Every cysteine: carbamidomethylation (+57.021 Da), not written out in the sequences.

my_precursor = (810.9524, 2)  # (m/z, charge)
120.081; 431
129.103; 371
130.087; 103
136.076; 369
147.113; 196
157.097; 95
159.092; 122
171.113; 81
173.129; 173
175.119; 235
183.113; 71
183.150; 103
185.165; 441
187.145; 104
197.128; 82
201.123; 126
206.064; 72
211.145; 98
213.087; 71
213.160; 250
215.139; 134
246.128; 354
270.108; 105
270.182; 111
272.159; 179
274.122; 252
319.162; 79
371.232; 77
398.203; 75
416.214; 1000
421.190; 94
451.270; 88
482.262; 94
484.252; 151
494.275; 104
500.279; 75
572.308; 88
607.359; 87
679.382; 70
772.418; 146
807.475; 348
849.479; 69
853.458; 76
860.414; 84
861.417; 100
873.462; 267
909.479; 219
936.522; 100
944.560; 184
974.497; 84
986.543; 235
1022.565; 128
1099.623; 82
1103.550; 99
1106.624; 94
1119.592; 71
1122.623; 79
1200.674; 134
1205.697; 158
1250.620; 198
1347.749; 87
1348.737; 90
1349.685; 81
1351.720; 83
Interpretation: GVLTEVLHSLGVPGDK (prob. 99%)
Molecular formula: C72H121N19O23; Mass error: +1.2 ppm; Bond coverage: 13 of 15; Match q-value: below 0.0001; From protein: histidine--tRNA ligase (HISRS, D7G621); Taxon: Ectocarpus siliculosus
Marked peaks: 416.214 (y4+), 129.103 (a2+), 909.479 (y9+), 147.113 (y1+), 1205.697 (b12+), 772.418 (y8+), 1022.565 (y10+), 270.182 (b3+), 270.108 (int PGD), 130.087 (y1-NH3+), 936.522 (b9+), 157.097 (b2+), 1106.624 (b11+), 482.262 (b5-H2O+), 572.308 (y6+), 451.270 (int LHSL), 1351.720 (y13+), 319.162 (y3+), 371.232 (b4+), 398.203 (y4-H2O+), 500.279 (b5+), 849.479 (b8+)

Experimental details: The origin of the sample is Ectocarpus siliculosus. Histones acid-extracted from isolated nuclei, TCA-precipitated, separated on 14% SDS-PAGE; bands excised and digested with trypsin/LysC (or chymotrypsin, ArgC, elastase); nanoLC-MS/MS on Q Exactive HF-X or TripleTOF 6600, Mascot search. The protease used was trypsin. Peptides were fragmented with HCD and the spectra were recorded on Q Exactive HF-X.